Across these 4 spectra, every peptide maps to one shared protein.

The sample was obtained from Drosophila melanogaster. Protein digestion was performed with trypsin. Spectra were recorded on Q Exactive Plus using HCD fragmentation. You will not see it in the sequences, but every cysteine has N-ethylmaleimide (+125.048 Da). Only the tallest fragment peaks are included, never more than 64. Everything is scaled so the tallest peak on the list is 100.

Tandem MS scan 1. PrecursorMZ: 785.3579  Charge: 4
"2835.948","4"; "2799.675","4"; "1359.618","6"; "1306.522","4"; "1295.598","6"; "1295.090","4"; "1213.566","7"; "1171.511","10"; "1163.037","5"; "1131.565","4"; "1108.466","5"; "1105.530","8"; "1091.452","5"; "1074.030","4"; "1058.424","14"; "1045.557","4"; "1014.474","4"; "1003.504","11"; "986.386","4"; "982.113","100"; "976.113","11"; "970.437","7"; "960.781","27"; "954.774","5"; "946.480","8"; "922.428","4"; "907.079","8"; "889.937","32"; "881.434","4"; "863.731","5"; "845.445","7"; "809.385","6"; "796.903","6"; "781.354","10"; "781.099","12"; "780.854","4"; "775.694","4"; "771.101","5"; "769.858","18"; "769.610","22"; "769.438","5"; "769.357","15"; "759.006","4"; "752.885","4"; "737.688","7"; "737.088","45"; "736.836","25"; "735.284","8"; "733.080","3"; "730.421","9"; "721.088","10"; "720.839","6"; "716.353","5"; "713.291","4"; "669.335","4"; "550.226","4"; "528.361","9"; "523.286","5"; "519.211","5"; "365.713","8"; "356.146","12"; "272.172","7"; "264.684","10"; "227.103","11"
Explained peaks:
mz,ion
982.11,y25^3
737.09,y25^4 M+1
889.94,y15^2
736.84,y25^4
769.61,parent-CH4SO^4 M+1
769.86,parent-CH4SO^4 M+2
769.36,parent-CH4SO^4
781.10,parent-NH3^4
356.15,int(PEE)
227.10,int(PE)
1003.50,y17^2
781.35,parent-NH3^4 M+1
264.68,y4^2
528.36,y4
730.42,y6
1105.53,y19^2
365.71,y6^2
735.28,int(PEEYTD)
946.48,y16^2
1213.57,y21^2
845.45,y7
272.17,y2
1295.60,y22^2 M+1
1359.62,y23^2
796.90,y13^2
809.39,y21^3
523.29,y9^2
863.73,y22^3
771.10,y26^4
1163.04,y20^2
519.21,int(PEEY)
713.29,b6
550.23,b5
986.39,b9
1045.56,y9
669.34,y17^3
780.85,parent-H2O^4
1295.09,y22^2
775.69,y20^3
Best match: GHPEEYTDGM[+15.9949]NLGEERFDSIDSDKKPR (0.99)

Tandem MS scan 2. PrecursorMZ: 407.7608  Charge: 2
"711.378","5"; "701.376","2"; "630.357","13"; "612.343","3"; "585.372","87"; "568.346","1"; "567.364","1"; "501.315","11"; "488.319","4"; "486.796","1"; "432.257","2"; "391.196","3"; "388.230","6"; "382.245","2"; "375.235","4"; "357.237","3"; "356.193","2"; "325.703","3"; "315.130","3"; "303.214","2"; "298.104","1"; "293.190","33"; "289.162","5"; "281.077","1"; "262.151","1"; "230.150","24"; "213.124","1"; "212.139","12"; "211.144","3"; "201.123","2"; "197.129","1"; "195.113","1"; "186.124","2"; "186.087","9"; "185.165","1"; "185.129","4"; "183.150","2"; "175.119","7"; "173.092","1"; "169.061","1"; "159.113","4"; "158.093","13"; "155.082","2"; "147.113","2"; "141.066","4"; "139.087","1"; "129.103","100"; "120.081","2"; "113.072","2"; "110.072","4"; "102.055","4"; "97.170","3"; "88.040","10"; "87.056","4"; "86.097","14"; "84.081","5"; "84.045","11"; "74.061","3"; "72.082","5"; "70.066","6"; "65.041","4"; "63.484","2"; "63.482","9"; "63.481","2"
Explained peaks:
mz,ion
585.37,y5
293.19,y5^2
230.15,b2
86.10,L/I immonium
158.09,y1-NH3
212.14,b2-H2O
175.12,y1
70.07,P immonium
84.08,K-NH3 immonium
375.24,y3
488.32,y4
357.24,y6^2
74.06,a1
211.14,int(PL)
183.15,int(PL-CO)
201.12,int(IS)
568.35,y5-NH3
213.12,b2-NH3
262.15,y2
567.36,y5-H2O
Best match: TKPLISR (0.99)

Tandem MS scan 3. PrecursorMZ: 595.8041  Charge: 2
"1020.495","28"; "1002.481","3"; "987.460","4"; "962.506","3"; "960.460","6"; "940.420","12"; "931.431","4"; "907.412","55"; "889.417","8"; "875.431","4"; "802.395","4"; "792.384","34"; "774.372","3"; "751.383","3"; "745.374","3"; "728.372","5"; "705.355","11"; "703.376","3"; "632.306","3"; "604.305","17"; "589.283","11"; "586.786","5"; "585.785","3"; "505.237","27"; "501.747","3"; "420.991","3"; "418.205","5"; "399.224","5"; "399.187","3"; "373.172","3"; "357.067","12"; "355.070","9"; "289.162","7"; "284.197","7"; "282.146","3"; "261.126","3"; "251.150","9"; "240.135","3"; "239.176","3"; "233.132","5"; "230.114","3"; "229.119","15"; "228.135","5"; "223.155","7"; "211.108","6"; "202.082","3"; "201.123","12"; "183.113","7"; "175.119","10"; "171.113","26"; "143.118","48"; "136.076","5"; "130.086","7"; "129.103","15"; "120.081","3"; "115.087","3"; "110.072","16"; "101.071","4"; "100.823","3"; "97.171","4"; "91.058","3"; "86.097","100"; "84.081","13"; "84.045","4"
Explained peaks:
mz,ion
86.10,L/I immonium
907.41,y8
143.12,a2
792.38,y7
1020.50,y9
505.24,y4
171.11,b2
604.31,y5
229.12,int(ID)
201.12,int(TV)
705.36,y6
175.12,y1
289.16,y2
284.20,b3
183.11,int(TV-H2O)
418.21,y3
399.22,b4
84.05,E-H2O immonium
774.37,y7-H2O
501.75,y9-H2O^2
1002.48,y9-H2O
Best match: GIIDSTVSENR (0.99)

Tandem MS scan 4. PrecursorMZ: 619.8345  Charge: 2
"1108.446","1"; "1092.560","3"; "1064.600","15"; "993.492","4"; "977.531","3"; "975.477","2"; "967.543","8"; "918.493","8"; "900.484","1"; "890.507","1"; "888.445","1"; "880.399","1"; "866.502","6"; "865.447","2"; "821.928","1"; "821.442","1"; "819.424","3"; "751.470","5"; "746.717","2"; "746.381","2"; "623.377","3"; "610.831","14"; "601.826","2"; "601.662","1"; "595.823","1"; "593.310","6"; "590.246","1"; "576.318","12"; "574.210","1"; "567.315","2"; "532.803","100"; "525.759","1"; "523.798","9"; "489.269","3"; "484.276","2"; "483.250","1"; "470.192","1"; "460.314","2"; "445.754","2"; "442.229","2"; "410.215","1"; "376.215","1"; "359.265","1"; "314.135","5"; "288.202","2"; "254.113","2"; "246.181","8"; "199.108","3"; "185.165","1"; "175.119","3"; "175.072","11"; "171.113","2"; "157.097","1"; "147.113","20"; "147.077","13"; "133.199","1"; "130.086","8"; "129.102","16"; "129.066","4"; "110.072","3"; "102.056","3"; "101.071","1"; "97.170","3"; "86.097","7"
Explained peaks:
mz,ion
532.80,y9^2
147.11,y1
129.10,y1-H2O
1064.60,y9
610.83,parent-H2O^2
147.08,a2
576.32,y10^2
175.07,b2
523.80,y9-H2O^2
130.09,y1-NH3
246.18,y2
967.54,y8
86.10,L/I immonium
866.50,y7
751.47,y6
314.14,int(PTD)
993.49,b9
199.11,int(PT)
623.38,y5
1092.56,b10
975.48,b9-H2O
484.28,y8^2
171.11,int(PT-CO)
567.32,y10-H2O^2
460.31,y4
442.23,int(PTDK)
254.11,b3-H2O
359.27,y3
470.19,b5-H2O
880.40,b8
Best match: SSPTDKYTLVK (0.99)

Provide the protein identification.
Calcium-transporting ATPase (PMCA, Q59DP9).

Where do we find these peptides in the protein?
SSPTDKYTLVK (761-771), GIIDSTVSENR (772-782), TKPLISR (913-919), GHPEEYTDGMNLGEERFDSIDSDKKPR (1068-1094).

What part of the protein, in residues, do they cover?
Coverage = 56/1255 residues = 4%.